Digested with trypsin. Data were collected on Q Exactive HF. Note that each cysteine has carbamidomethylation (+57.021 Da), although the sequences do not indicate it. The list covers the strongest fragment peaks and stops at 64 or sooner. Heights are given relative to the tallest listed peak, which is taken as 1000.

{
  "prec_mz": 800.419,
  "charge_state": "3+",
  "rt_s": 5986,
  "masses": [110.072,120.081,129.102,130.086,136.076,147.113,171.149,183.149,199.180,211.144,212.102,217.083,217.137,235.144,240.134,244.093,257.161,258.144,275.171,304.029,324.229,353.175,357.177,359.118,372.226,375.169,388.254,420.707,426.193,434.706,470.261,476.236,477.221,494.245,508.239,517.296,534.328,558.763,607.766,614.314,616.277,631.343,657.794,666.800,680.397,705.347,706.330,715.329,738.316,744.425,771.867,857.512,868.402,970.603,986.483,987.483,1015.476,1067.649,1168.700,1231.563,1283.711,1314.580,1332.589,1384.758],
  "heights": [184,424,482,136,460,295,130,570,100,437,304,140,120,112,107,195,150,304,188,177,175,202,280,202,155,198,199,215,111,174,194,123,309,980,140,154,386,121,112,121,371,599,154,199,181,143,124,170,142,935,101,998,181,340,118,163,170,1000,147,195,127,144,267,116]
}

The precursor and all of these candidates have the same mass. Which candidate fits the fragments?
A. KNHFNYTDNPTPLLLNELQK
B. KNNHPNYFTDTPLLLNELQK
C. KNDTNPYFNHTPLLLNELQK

Which one? B, KNNHPNYFTDTPLLLNELQK.

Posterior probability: 0.99
Ion assignments:
H immonium 110.072
F immonium 120.081
y1-H2O 129.102
y1-NH3 130.086
Y immonium 136.076
y1 147.113
int(PL-CO) 183.149
int(PL) 211.144
int(PN) 212.102
int(TD) 217.083
int(NE) 244.093
y2-H2O 257.161
y2-NH3 258.144
y2 275.171
int(PLL) 324.229
b6²⁺ 353.175
int(LNE) 357.177
int(PNY) 375.169
y3 388.254
b7-NH3²⁺ 426.193
b7²⁺ 434.706
int(LLNE) 470.261
b4-H2O 476.236
b4-NH3 477.221
b4 494.245
b8²⁺ 508.239
y4 517.296
y9²⁺ 534.328
b9²⁺ 558.763
b10-NH3²⁺ 607.766
y5-NH3 614.314
b10²⁺ 616.277
y5 631.343
b11-H2O²⁺ 657.794
b11²⁺ 666.800
int(PLLLNE) 680.397
b6 705.347
b12-H2O²⁺ 706.330
b12²⁺ 715.329
y6 744.425
b13²⁺ 771.867
y7 857.512
b7 868.402
y8 970.603
a8 987.483
b8 1015.476
y9 1067.649
y10 1168.700
b10 1231.563
y11 1283.711
b11-H2O 1314.580
b11 1332.589
y12 1384.758